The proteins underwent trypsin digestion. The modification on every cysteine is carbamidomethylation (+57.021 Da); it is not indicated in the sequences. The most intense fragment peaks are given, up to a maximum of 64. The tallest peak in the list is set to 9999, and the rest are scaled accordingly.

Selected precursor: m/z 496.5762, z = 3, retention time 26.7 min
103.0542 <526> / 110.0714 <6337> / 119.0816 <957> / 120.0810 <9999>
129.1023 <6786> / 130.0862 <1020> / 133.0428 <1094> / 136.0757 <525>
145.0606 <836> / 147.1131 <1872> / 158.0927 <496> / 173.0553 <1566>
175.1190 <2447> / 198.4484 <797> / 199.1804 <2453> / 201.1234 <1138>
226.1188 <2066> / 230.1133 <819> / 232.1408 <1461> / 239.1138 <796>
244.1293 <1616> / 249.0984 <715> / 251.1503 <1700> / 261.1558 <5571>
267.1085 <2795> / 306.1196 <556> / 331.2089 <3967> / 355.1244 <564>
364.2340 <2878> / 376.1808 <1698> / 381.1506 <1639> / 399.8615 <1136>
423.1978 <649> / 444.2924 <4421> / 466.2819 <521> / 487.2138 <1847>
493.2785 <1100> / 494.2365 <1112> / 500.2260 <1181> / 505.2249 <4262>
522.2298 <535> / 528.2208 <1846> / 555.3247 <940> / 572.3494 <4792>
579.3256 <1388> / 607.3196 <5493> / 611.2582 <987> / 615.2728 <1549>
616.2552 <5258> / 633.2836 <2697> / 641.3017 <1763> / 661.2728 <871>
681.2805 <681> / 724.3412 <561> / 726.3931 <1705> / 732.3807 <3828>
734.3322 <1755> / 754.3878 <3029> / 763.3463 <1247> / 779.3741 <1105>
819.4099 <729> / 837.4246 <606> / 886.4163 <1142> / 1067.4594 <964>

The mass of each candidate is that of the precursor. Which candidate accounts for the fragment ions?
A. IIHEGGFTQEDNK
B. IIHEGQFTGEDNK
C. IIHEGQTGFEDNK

Answer: A

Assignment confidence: near certain
Identified fragments: y1 (147.1131) | y2 (261.1558) | y3 (376.1808) | y4 (505.2249) | y5 (633.2836) | y6 (734.3322) | b3 (364.2340) | b4 (493.2785) | b6 (607.3196) | b7 (754.3878) | y1-H2O (129.1023) | y1-NH3 (130.0862) | y2-NH3 (244.1293) | y4-H2O (487.2138) | y5-H2O (615.2728) | y5-NH3 (616.2552) | b8-H2O (837.4246) | a2 (199.1804) | a6 (579.3256) | a7 (726.3931) | int(TQ) (230.1133) | int(HE-CO) (239.1138) | int(HE-H2O) (249.0984) | int(IH) (251.1503) | int(HE) (267.1085) | int(HEGG) (381.1506) | immonium H (110.0714) | immonium F (120.0810)